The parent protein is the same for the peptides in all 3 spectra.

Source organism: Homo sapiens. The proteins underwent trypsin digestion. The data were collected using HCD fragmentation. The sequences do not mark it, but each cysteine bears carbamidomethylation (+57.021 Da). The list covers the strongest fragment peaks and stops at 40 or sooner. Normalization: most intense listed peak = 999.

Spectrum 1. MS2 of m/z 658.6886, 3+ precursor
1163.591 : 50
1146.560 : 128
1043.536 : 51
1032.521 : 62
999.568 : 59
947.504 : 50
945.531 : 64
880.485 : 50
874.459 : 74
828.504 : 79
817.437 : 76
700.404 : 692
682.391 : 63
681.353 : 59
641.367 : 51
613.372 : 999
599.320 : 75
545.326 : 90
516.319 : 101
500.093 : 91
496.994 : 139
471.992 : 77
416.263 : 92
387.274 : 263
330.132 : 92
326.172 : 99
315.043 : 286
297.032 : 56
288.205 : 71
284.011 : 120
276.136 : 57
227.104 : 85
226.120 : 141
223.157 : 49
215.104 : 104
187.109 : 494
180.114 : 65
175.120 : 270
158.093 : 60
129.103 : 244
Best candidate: DVDLRFQTGNKSPEVLR - near certain, 99%
Ion assignments: 175.120: y1; 288.205: y2; 387.274: y3; 516.319: y4; 613.372: y5; 700.404: y6; 828.504: y7; 999.568: y9; 880.485: y15 2+; 215.104: b2; 330.132: b3; 599.320: b5; 1032.521: b9; 1146.560: b10; 681.353: b12 2+; 158.093: y1-NH3; 682.391: y6-H2O; 187.109: a2; 227.104: internal PE; 276.136: internal FQ; 326.172: internal PEV; 545.326: internal LRFQ

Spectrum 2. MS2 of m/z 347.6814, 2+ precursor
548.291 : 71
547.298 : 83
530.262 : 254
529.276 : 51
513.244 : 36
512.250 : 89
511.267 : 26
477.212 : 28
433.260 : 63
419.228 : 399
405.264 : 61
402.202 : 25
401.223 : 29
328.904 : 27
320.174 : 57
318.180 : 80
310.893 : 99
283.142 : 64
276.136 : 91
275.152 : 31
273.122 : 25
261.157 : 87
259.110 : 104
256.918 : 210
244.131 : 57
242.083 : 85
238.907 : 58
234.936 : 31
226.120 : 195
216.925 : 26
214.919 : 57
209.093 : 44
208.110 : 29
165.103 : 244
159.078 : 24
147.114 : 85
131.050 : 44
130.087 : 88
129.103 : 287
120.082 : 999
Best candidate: FQTGNK - very likely, 95%
Ion assignments: 147.114: y1; 261.157: y2; 318.180: y3; 419.228: y4; 276.136: b2; 129.103: y1-H2O; 130.087: y1-NH3; 244.131: y2-NH3; 402.202: y4-NH3; 529.276: y5-H2O; 530.262: y5-NH3; 259.110: b2-NH3; 159.078: internal TG; 273.122: internal TGN; 120.082: F immonium

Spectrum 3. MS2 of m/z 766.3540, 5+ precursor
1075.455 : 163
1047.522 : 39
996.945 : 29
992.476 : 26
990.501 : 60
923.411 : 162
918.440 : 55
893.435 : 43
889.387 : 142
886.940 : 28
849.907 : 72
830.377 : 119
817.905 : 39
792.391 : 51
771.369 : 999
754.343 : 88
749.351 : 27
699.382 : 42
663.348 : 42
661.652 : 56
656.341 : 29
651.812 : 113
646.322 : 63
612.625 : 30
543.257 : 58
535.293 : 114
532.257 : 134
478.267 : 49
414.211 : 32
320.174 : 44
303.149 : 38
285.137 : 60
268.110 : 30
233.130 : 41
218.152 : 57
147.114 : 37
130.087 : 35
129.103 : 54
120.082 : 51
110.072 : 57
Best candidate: RQEEIDYRPDGGAGDADFHYRGQM[+15.9949]GPTEQGPYAK - near certain, 99%
Ion assignments: 147.114: y1; 218.152: y2; 478.267: y4; 535.293: y5; 663.348: y6; 792.391: y7; 893.435: y8; 990.501: y9; 1047.522: y10; 849.907: y15 2+; 918.440: y16 2+; 612.625: y16 3+; 661.652: y17 3+; 414.211: b3; 543.257: b4; 656.341: b5; 771.369: b6; 651.812: b10 2+; 830.377: b15 2+; 923.411: b17 2+; 996.945: b18 2+; 129.103: y1-H2O; 130.087: y1-NH3; 646.322: y6-NH3; 817.905: y15-CH4SO 2+; 754.343: b6-NH3; 285.137: internal FH; 320.174: internal YR; 532.257: internal DYRP; 110.072: H immonium; 120.082: F immonium

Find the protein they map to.
Chloride channel CLIC-like protein 1 (CLCC1, Q96S66).

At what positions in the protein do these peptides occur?
RQEEIDYRPDGGAGDADFHYRGQMGPTEQGPYAK (381-414), DVDLRFQTGNKSPEVLR (427-443), FQTGNK (432-437).

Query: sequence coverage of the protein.
9% coverage, from 51 of 551 residues.